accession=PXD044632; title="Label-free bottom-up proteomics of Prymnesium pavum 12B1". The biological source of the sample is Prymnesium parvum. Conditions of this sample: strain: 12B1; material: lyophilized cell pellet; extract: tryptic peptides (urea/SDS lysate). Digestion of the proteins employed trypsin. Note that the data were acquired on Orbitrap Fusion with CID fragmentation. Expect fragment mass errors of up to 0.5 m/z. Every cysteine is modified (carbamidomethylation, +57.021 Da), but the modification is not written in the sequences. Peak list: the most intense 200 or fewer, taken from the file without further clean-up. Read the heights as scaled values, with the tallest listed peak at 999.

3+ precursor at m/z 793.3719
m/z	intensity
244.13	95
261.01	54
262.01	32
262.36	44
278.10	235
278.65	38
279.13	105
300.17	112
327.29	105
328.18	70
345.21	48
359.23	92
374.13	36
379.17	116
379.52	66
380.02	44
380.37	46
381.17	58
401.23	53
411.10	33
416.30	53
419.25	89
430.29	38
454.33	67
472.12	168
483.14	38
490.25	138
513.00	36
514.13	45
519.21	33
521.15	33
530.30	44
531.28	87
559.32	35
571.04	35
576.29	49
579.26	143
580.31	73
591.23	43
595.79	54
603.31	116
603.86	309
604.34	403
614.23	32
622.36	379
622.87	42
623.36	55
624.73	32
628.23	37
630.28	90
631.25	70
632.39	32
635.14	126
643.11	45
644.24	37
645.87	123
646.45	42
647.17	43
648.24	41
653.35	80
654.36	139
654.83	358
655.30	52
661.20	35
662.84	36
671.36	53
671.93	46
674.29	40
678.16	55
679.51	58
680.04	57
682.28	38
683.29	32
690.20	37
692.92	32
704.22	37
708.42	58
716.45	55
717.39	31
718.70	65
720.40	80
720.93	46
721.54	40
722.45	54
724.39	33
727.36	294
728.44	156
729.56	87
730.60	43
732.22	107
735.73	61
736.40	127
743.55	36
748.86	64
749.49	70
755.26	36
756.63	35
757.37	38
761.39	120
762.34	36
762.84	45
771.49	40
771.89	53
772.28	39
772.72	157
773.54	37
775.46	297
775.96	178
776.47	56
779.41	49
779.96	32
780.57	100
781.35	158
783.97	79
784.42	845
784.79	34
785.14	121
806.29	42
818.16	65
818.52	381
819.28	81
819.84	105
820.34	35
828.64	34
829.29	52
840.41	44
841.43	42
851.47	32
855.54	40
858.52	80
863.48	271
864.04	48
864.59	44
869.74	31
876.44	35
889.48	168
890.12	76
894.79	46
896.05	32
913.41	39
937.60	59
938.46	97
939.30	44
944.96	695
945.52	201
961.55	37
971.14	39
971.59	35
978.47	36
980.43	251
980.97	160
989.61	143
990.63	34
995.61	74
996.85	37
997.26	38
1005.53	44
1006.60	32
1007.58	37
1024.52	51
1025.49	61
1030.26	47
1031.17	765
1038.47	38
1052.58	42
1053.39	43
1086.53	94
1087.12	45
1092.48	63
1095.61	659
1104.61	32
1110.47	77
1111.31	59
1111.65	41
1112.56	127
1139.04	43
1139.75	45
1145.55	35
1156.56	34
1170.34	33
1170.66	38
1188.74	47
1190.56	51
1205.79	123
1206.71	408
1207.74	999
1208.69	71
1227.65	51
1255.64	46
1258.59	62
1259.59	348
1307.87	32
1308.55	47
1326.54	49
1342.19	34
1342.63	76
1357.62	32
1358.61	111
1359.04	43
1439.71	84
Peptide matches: {"TSETAYSDAAIESYAPVPGSPHK": "98%"}
PTMs: none
Calculated monoisotopic mass: 2377.1074 Da
Bond coverage: 13 of 22
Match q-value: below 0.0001
Annotation:
381.17 → y3
622.36 → y6
818.52 → y8
889.48 → y9
1052.58 → y10
635.14 → y12++
727.36 → y14++
819.84 → y16++
863.48 → y17++
944.96 → y18++
980.97 → y19++
654.36 → y19+++
1031.17 → y20++
1095.61 → y21++
419.25 → b4
490.25 → b5
653.35 → b6
1110.47 → b11
1326.54 → b13
604.34 → y6-H2O
300.17 → b3-H2O
654.83 → b13-H2O++
736.40 → b14-H2O++
1111.31 → b11 iso1